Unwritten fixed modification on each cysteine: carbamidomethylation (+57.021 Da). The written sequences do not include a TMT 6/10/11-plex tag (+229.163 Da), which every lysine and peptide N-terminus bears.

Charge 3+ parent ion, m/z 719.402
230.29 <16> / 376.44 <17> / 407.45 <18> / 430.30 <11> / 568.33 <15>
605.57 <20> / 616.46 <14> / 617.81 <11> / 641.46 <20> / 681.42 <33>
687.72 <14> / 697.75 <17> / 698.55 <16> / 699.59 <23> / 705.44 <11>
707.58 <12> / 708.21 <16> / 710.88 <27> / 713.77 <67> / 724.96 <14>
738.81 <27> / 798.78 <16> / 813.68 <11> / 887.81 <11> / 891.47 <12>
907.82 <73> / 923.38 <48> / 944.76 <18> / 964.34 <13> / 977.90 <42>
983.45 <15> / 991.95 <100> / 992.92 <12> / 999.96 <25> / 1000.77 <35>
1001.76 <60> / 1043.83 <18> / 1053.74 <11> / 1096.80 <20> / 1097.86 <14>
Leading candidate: ISSVQSIVPALEIANAHR with a sodium ion in place of a proton (+21.982 Da); the site is not settled (tentative)
Measured neutral mass: 2155.184 Da
Interpreted peaks: b(2)+ 430.30 | y(5)+ 568.33 | y(17)+++ 605.57 | b(4)+ 616.46 | y(6)+ 681.42 | precursor-H2O+++ 713.77 | b(12)++ 738.81 | b(6)-H2O+ 813.68 | b(15)++ 887.81 | y(17)++ 907.82 | b(16)++ 923.38 | b(7)+ 944.76 | b(17)++ 991.95 | b(8)+ 1043.83

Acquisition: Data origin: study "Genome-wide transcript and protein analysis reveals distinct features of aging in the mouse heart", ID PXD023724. The sample derives from Mus musculus. Conditions of this sample: strain: Diversity Outbred; material: heart; mixed in run: 10 mice of ages 6, 12 and 18 months, both sexes. The peptides result from digestion with trypsin. Fragment spectra were generated by CID and measured on Orbitrap Fusion. MS2 resolution: low (0.5 m/z tolerance).